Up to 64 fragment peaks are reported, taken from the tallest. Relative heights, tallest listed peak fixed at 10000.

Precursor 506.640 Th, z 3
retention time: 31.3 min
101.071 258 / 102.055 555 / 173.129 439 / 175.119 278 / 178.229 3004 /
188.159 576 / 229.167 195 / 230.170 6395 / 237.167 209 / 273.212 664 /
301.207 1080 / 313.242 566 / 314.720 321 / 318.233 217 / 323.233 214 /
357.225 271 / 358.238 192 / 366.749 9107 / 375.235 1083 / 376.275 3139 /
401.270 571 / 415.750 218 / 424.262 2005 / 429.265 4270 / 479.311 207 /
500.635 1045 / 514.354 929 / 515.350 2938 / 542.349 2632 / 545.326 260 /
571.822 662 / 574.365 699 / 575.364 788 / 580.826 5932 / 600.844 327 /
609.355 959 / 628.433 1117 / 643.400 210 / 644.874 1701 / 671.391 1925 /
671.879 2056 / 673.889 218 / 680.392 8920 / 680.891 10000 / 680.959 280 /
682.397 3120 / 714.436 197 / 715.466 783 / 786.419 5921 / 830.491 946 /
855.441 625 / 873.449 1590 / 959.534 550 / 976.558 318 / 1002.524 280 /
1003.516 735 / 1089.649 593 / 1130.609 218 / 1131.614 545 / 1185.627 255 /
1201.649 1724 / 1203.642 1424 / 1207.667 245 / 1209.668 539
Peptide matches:
1. [+229.1629]-AQIEDSLRK[+229.1629] (99%)
Modifications: a TMT 6/10/11-plex tag on the N-terminus and a TMT 6/10/11-plex tag on K9 | Molecular formula: C60[13C]8H118N16[15N]2O20 | Bond coverage: 7 of 8 | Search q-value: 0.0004 | Protein match: Uncharacterized protein RGD1310931_predicted (Ccdc124, A6K9Y9) | Location: 97-105 | Measured neutral mass: 1516.898 Da | Residues whose order the peaks leave open: L7-R8
Assigned peaks: y1 376.28, y3 2+ 323.23, y4 2+ 366.75, y5 2+ 424.26, y6 976.56, y7 1089.65, y7 2+ 545.33, y8 2+ 609.36, b1 301.21, b2 429.27, b3 542.35, b4 671.39, b5 786.42, b6 873.45, b8 2+ 571.82, y2-NH3 515.35, y3-NH3 628.43, y3-NH3 2+ 314.72, y4-NH3 715.47, y4-NH3 2+ 358.24, y5-NH3 830.49, y5-NH3 2+ 415.75, y6-NH3 959.53, y8-NH3 2+ 600.84, b6-H2O 855.44, a1 273.21, a2 401.27, a3 514.35, a4 643.40, p-H2O 3+ 500.64, int SLR 357.23, immonium Q 101.07, immonium E 102.06, intact tag 230.17

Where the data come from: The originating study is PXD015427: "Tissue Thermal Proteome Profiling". The sample under study is from Rattus norvegicus. Protein cleavage by trypsin. Tandem mass spectra were obtained on Q Exactive by means of HCD fragmentation.